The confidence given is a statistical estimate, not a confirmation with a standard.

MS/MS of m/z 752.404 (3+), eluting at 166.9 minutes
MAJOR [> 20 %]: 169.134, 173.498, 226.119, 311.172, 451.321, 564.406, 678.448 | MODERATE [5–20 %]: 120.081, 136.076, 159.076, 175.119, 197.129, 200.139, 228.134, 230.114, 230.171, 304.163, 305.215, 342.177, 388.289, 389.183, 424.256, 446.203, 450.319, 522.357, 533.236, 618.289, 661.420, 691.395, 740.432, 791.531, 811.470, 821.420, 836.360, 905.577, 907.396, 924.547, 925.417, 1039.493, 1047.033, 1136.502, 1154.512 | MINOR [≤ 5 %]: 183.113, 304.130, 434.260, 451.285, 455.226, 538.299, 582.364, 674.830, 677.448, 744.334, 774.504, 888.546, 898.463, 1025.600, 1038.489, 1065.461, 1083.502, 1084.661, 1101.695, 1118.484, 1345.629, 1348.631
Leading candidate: TGAPQYGSYGTAPVNLNIK[+304.2071]
Match confidence: 99%
Also possible: none
PTMs: a TMTpro tag on K19; Theoretical neutral mass: 2254.1918 Da; Cleavages seen: 10 of 18; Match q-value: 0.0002; Organism: Mus musculus; Precursor neutral mass: 2254.190 Da; Residues whose order the peaks leave open: T1-G2, P4-Q5, G7-A12, P13-V14
Fragment matches: 451.321 [y1], 678.448 [y3], 564.406 [y2], 311.172 [PVN internal], 226.119 [PQ internal], 169.134 [PV-CO internal], 200.139 [NL-CO internal], 1154.512 [b12], 136.076 [Imm-Y], 905.577 [y5], 907.396 [b9-H2O], 228.134 [NL internal], 197.129 [PV internal], 305.215 [tag ion], 1136.502 [b12-H2O], 791.531 [y4], 159.076 [b2], 661.420 [y3-NH3], 424.256 [PVNL internal], 389.183 [PQY internal], 533.236 [PQYGS internal], 230.114 [b3], 446.203 [PQYG internal], 618.289 [b6], 342.177 [NLN internal], 538.299 [PVNLN internal], 455.226 [b5], 1084.661 [y7-NH3], 774.504 [y4-NH3], 1101.695 [y7], 888.546 [y5-NH3], 744.334 [b8-H2O], 1065.461 [b11-H2O]

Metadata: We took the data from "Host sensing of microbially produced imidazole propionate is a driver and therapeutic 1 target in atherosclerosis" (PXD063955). Sample source (organism): Mus musculus. Proteins were subjected to digestion with trypsin. Run on Orbitrap Fusion, fragmented with HCD.